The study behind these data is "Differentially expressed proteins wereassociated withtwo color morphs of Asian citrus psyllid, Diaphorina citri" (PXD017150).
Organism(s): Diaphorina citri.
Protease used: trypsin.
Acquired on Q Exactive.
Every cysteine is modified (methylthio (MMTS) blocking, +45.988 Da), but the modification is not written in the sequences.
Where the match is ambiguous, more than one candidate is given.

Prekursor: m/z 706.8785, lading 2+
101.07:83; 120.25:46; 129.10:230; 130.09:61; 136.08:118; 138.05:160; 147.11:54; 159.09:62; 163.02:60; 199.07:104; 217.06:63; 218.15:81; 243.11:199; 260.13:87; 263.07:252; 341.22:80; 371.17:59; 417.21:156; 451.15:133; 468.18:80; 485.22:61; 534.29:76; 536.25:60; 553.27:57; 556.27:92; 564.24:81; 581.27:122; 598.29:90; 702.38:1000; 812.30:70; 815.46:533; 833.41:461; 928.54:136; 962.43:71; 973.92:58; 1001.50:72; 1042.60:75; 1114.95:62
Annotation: [(147.11, "y1"), (218.15, "y2"), (534.29, "y6"), (702.38, "y8"), (815.46, "y9"), (928.54, "y10"), (1042.60, "y11"), (243.11, "b3"), (371.17, "b4"), (485.22, "b5"), (598.29, "b6"), (129.10, "y1-H2O"), (130.09, "y1-NH3"), (468.18, "b5-NH3"), (581.27, "b6-NH3"), (101.07, "a2"), (341.22, "NII internal")]
Sequence: GANQNIIPASTGAAK, almost certain
Calculated monoisotopic mass: 1411.7419 Da
Precursor error: +0.4 ppm
Share of listed intensity explained: 56%
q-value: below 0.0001
Protein's organism: Diaphorina citri